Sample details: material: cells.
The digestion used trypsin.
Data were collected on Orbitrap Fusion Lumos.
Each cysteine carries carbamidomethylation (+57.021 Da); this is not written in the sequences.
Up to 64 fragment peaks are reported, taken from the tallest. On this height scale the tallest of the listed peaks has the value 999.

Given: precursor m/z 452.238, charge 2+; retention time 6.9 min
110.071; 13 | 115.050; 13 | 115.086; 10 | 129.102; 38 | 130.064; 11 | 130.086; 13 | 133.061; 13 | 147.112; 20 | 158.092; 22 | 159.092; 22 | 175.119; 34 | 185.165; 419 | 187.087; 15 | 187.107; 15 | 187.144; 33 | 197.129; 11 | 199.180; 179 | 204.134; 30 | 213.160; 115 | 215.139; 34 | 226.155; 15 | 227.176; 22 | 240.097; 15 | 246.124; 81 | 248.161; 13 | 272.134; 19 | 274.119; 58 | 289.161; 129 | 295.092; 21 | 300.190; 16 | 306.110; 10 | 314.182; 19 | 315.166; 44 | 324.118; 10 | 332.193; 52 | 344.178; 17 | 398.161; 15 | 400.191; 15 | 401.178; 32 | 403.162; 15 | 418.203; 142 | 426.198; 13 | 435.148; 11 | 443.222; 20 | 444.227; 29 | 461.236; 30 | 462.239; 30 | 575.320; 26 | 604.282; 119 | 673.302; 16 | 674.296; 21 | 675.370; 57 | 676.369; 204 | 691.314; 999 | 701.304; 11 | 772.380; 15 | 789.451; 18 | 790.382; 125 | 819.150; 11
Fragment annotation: y6 691.314 | a2 185.165 | y4 418.203 | y3 289.161 | y7 790.382 | y5 604.282 | b2 213.160 | internal-SW-CO 246.124 | internal-SW 274.119 | y1 175.119 | y4-NH3 401.178 | y1-NH3 158.092 | W immonium 159.092 | y3-NH3 272.134 | b3 300.190 | y6-H2O 673.302 | y4-H2O 400.191 | internal-SWE 403.162 | internal-VS 187.107 | internal-GG 115.050
Plausible peptides:
  LVSWEGGR, confident
Modifications: none; Calculated mass: 902.4610 Da; Order taken from the database: none